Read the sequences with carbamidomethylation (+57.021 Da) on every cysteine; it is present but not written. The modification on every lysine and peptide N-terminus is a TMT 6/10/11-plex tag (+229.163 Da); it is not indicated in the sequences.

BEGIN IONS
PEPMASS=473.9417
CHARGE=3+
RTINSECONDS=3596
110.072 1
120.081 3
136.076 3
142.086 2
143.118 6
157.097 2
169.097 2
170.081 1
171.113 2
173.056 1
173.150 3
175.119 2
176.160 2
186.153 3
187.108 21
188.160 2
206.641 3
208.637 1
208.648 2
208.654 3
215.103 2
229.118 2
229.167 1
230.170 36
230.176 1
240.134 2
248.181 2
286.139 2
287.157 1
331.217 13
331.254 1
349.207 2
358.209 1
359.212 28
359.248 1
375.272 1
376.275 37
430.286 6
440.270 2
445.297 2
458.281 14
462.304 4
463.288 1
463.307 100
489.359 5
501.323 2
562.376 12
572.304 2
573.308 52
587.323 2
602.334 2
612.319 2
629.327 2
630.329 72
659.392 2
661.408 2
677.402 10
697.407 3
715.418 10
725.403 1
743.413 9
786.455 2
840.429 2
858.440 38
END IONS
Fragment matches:
  376.275 y1
  463.307 y2
  562.376 y3
  677.402 y4
  359.212 b1
  458.281 b2
  573.308 b3
  630.329 b4
  743.413 b5
  858.440 b6
  359.248 y1-NH3
  445.297 y2-H2O
  659.392 y4-H2O
  440.270 b2-H2O
  612.319 b4-H2O
  725.403 b5-H2O
  840.429 b6-H2O
  331.217 a1
  430.286 a2
  602.334 a4
  715.418 a5
  143.118 internal-GL-CO
  169.097 internal-VS-H2O
  171.113 internal-GL
  173.056 internal-DG
  187.108 internal-VS
  215.103 internal-VD
  229.118 internal-LD
  286.139 internal-DGL
  230.170 tag ion
ID: EVDGLDVSK, very high
Matched intensity: 87%
Bond coverage: 8 of 8
Observed mass: 1418.803 Da
Order not shown by the fragments: none

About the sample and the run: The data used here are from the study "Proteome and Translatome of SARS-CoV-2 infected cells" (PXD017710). Species: Homo sapiens. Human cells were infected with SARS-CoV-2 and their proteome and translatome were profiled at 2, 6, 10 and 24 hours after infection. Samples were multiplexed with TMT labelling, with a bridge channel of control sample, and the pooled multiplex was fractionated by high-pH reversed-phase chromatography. The sample was digested using trypsin. Instrument: Q Exactive HF (fragmentation by HCD).